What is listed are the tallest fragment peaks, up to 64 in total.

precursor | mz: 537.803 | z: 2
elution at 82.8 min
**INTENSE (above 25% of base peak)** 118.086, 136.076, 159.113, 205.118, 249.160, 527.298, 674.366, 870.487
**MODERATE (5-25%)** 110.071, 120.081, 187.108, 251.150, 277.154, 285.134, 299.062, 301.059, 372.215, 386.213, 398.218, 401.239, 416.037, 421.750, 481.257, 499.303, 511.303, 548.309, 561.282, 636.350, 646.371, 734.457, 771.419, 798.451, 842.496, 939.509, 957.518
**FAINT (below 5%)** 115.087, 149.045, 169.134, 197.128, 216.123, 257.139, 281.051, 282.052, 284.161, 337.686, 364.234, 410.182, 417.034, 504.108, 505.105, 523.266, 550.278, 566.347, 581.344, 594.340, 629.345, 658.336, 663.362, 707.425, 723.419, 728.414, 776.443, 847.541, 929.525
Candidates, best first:
1. YLIHFPVSV - confident
Monoisotopic mass: 1073.5910 Da
Intensity explained: 77%
Bond coverage: 6 of 8
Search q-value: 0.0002
Neutral mass: 1073.591 Da
Order not fixed by the main ion series: Y1-L2, I3-H4
Matched peaks: {"118.09": "y(1) +V", "205.12": "y(2) +S", "401.24": "y(4) +PV", "548.31": "y(5) +F", "798.45": "y(7) +IH", "277.15": "b(2) +YL", "527.30": "b(4) +IH", "674.37": "b(5) +F", "337.69": "b(5)^2", "771.42": "b(6) +P", "386.21": "b(6)^2", "870.49": "b(7) +V", "957.52": "b(8) +S", "187.11": "y(2)-H2O", "939.51": "b(8)-H2O", "249.16": "a(2)", "499.30": "a(4)", "646.37": "a(5)", "842.50": "a(7)", "929.53": "a(8)", "169.13": "int. PV-CO", "197.13": "int. PV", "251.15": "int. IH", "257.14": "int. HF-CO", "284.16": "int. PVS", "285.13": "int. HF", "364.23": "int. LIH", "398.22": "int. IHF", "481.26": "int. HFPV", "511.30": "int. LIHF", "110.07": "imm H", "120.08": "imm F", "136.08": "imm Y"}

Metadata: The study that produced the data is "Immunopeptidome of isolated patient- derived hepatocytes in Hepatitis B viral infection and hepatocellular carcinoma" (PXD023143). Organism: Homo sapiens. Experimental condition: extract: HLA-I bound peptides (immunoprecipitation). No digest: the peptides were measured without adding a protease. Note that the data were acquired on Orbitrap Fusion Lumos with HCD fragmentation.